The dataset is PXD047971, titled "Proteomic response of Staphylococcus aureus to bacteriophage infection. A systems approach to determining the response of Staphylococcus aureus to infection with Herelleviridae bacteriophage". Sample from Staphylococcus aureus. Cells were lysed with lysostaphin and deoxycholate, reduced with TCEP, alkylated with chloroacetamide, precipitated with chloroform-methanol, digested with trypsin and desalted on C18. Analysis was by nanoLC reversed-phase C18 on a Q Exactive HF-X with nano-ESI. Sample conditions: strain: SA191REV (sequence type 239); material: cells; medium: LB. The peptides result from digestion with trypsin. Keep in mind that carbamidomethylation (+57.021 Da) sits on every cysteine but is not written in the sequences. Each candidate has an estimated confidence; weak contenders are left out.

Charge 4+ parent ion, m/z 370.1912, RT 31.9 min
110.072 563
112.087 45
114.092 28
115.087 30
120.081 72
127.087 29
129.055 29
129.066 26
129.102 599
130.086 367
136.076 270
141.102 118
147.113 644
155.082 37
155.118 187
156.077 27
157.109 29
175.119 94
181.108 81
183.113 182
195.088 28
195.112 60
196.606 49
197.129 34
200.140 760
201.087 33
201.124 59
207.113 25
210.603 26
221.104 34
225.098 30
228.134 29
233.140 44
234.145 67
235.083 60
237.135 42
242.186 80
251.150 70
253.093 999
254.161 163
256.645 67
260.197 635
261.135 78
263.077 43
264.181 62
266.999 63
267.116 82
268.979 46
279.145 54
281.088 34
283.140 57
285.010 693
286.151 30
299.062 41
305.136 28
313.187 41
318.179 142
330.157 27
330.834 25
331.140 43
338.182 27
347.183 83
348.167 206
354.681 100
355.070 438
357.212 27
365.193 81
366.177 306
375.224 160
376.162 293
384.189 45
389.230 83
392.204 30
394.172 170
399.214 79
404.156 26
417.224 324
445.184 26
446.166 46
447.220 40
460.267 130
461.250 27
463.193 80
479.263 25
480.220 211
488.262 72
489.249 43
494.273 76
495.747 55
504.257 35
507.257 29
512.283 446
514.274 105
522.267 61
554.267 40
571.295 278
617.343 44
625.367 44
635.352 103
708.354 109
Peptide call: RPYAPGQHGPNQR (confidence 99%)
Calculated monoisotopic mass: 1476.7334 Da
Share of listed intensity explained: 21%
Bonds covered: 8 of 12
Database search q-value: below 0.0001
Protein match: Small ribosomal subunit protein uS4 (rpsD, P66562)
Protein positions: 29-41
Organism: Staphylococcus aureus
Peak assignments: imm. H at 110.072, imm. R-NH3 at 112.087, imm. Y at 136.076, y1-H2O+ at 157.109, y1+ at 175.119, b2-NH3+ at 237.135, b2+ at 254.161, y5++ at 286.151, y9+++ at 330.834, y6++ at 354.681, a3+ at 389.230, b3-H2O+ at 399.214, b3+ at 417.224, y8++ at 447.220, a4+ at 460.267, b4+ at 488.262, y9++ at 495.747, y4+ at 514.274, b10-H2O++ at 522.267, y5-NH3+ at 554.267, y5+ at 571.295, y6+ at 708.354